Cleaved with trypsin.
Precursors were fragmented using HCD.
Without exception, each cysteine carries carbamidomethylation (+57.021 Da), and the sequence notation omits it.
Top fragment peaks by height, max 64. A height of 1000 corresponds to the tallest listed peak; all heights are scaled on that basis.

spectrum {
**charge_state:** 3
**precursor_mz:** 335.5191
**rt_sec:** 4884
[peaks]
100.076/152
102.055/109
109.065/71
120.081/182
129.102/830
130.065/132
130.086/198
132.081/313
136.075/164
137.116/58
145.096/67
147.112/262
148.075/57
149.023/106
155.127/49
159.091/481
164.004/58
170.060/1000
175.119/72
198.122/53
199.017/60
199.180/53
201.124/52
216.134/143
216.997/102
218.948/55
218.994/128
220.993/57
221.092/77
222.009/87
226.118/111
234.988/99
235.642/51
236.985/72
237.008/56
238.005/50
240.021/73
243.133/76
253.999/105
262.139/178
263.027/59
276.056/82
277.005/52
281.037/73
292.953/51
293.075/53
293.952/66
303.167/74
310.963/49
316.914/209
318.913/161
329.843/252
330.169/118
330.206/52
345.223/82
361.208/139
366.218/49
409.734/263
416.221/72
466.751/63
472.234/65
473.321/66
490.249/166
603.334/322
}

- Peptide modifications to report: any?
  No.

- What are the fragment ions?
  - 102.055: Imm-E
- 129.102: y1-H2O
- 130.086: y1-NH3
- 147.112: y1
- 159.091: Imm-W
- 262.139: y2
- 329.843: parent-NH3^3
- 361.208: y3
- 366.218: y6^2
- 409.734: y7^2
- 490.249: y4
- 603.334: y5

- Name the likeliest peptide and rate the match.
  WSKIEVDK
Chance of being right: 99%

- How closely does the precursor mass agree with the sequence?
  Calc. m/z 335.5186, error +1.6 ppm.